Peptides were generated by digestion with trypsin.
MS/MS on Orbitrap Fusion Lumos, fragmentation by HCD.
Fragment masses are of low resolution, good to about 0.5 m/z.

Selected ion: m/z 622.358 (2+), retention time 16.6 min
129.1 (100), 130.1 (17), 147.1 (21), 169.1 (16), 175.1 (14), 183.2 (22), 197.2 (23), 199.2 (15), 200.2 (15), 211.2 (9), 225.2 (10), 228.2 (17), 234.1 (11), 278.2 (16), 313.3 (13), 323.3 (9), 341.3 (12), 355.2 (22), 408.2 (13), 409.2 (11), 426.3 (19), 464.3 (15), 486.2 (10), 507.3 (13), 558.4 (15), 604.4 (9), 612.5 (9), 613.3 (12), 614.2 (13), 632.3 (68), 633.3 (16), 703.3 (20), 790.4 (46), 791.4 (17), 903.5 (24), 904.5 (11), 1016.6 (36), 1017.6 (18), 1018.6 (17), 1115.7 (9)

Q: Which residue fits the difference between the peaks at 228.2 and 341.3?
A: That is a gap of 113.1, so it matches leucine or isoleucine (L/I) (residue mass 113.1).

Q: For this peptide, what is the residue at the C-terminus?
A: The residue is lysine (K).

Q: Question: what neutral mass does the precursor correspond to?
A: By the relation M = (m/z − 1.00728) × 2, M is 1242.701 Da.

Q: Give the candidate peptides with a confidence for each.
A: KVLISAPAGEMK [almost certain, 99%]

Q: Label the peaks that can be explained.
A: y(1) (147.1) | y(2) (278.2) | y(4) (464.3) | y(6) (632.3) | y(7) (703.3) | y(8) (790.4) | y(9) (903.5) | y(10) (1016.6) | y(11) (1115.7) | y(11)^2 (558.4) | b(2) (228.2) | b(3) (341.3) | b(6) (612.5) | y(1)-H2O (129.1) | b(2)-NH3 (211.2) | b(3)-H2O (323.3) | a(3) (313.3) | a(4) (426.3) | p-H2O^2 (613.3) | y(6)+i (633.3) | y(8)+i (791.4) | y(9)+i (904.5) | y(10)+i (1017.6)